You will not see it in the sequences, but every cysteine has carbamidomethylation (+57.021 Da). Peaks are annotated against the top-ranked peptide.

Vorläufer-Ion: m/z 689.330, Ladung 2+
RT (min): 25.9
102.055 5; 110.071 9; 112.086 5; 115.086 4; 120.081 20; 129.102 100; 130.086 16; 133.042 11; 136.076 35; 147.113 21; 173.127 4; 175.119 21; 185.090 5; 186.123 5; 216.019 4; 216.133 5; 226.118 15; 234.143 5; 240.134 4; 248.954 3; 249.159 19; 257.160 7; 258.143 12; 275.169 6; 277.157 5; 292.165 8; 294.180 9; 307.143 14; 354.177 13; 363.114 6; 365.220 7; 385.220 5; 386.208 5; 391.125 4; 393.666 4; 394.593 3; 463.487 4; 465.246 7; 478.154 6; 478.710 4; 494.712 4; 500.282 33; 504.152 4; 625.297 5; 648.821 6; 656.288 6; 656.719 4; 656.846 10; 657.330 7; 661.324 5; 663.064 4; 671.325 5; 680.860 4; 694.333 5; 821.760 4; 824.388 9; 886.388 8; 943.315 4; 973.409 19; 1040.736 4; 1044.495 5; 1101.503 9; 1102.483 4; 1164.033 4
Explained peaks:
| m/z | ion |
|---|---|
| 102.055 | immonium E |
| 120.081 | immonium F |
| 129.102 | y(1)-H2O |
| 130.086 | y(1)-NH3 |
| 133.042 | immonium C(cam) |
| 136.076 | immonium Y |
| 147.113 | y(1) |
| 249.159 | a(2) |
| 277.157 | b(2) |
| 294.180 | y(2) |
| 363.114 | internal CMA |
| 365.220 | y(3) |
| 391.125 | internal TEC |
| 656.288 | y(5) |
| 886.388 | y(7) |
| 973.409 | y(8) |
| 1101.503 | y(9) |
ID: LYKSTECMAFK (0.99)
Mods: only the fixed ones
Bond coverage: 7 of 10
Measured neutral mass: 1376.645 Da
Stretches of unproven order: L1-Y2, T5-E6, C7-M8

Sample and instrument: Recorded for this sample: run type: standard. Spectra were acquired by HCD fragmentation. Material: synthetic peptides.